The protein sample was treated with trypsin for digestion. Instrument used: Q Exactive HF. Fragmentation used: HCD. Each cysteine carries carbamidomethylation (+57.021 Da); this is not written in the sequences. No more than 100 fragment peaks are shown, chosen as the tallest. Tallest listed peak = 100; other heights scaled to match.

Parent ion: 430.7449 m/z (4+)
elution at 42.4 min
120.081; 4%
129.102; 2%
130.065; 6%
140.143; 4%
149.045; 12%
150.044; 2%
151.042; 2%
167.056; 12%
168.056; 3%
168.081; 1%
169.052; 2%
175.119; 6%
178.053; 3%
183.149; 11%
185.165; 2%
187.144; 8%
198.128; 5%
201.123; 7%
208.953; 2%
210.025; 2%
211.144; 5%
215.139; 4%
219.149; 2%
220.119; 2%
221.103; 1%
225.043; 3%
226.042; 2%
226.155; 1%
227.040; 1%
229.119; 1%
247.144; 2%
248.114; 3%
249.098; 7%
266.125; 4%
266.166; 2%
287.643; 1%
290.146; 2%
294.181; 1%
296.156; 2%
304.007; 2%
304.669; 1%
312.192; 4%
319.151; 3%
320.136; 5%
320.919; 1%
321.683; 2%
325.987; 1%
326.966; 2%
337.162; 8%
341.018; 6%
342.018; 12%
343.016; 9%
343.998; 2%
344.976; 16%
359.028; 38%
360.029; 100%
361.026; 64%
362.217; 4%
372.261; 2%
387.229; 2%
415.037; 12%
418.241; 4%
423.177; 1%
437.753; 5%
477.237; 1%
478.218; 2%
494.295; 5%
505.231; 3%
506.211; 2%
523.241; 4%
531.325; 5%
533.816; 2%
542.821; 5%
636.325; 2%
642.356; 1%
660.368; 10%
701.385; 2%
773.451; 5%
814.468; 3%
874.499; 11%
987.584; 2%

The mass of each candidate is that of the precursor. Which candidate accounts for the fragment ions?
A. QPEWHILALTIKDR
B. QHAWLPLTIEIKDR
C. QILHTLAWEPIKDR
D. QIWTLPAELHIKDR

The peptide is QHAWLPLTIEIKDR (B).

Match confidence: 0.99
Ion assignments:
  175.119 y1 +R
  290.146 y2 +D
  418.241 y3 +K
  531.325 y4 +I
  266.166 y4^2
  660.368 y5 +E
  773.451 y6 +I
  387.229 y6^2
  874.499 y7 +T
  437.753 y7^2
  987.584 y8 +L
  494.295 y8^2
  542.821 y9^2 +P
  362.217 y9^3
  266.125 b2 +QH
  337.162 b3 +A
  523.241 b4 +W
  636.325 b5 +L
  642.356 y5-H2O
  321.683 y5-H2O^2
  533.816 y9-H2O^2
  248.114 b2-H2O
  249.098 b2-NH3
  319.151 b3-H2O
  320.136 b3-NH3
  505.231 b4-H2O
  506.211 b4-NH3
  294.181 internal PLT-H2O
  312.192 internal PLT